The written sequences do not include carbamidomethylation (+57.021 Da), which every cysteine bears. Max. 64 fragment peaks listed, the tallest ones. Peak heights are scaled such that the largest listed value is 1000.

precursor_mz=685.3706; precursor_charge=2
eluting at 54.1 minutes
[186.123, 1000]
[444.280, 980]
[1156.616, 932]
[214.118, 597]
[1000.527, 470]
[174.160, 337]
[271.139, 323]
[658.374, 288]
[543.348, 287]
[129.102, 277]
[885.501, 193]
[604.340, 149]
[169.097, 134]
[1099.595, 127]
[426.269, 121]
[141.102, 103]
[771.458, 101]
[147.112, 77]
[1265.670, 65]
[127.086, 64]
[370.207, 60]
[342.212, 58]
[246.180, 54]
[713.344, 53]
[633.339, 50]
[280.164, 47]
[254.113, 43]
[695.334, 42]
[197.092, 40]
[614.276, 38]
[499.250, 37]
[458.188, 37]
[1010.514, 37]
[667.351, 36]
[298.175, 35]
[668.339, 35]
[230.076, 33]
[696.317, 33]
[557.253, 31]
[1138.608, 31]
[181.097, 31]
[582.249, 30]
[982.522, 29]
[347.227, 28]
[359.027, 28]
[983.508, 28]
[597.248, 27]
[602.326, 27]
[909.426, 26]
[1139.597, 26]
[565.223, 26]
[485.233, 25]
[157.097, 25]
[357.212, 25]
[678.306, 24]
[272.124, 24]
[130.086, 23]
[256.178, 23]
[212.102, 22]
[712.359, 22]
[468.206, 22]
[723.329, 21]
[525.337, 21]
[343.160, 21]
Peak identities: 147.112 (y1 +K), 246.180 (y2 +V), 347.227 (y3 +T), 444.280 (y4 +P), 543.348 (y5 +V), 658.374 (y6 +D), 771.458 (y7 +L), 885.501 (y8 +N), 1000.527 (y9 +D), 1099.595 (y10 +V), 1156.616 (y11 +G), 214.118 (b2 +NV), 271.139 (b3 +G), 370.207 (b4 +V), 485.233 (b5 +D), 712.359 (b7 +NL), 129.102 (y1-H2O), 130.086 (y1-NH3), 426.269 (y4-H2O), 525.337 (y5-H2O), 982.522 (y9-H2O), 983.508 (y9-NH3), 1138.608 (y11-H2O), 1139.597 (y11-NH3), 197.092 (b2-NH3), 254.113 (b3-NH3), 468.206 (b5-NH3), 582.249 (b6-NH3), 695.334 (b7-NH3), 909.426 (b9-NH3), 186.123 (a2), 342.212 (a4), 157.097 (internal-VG), 230.076 (internal-DN), 272.124 (internal-GVD), 280.164 (internal-VPT-H2O), 298.175 (internal-VPT), 343.160 (internal-DNL), 458.188 (internal-DNLD)
Top hit: NVGVDNLDVPTVK
How sure: near certain
Chemical formula: C59H100N16O21 | Precursor mass error: +1.3 ppm | Share of listed intensity explained: 82% | Bond coverage: 11 of 12 | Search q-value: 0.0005 | Observed mass: 1368.727 Da | Stretches of unproven order: N1-V2

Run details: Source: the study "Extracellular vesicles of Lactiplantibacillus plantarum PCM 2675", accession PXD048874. Sample details: organism: Lactiplantibacillus plantarum; strain: PCM 2675; material: extracellular vesicles; medium: MRS agar. Protein cleavage by trypsin. Spectra were acquired on Q Exactive HF.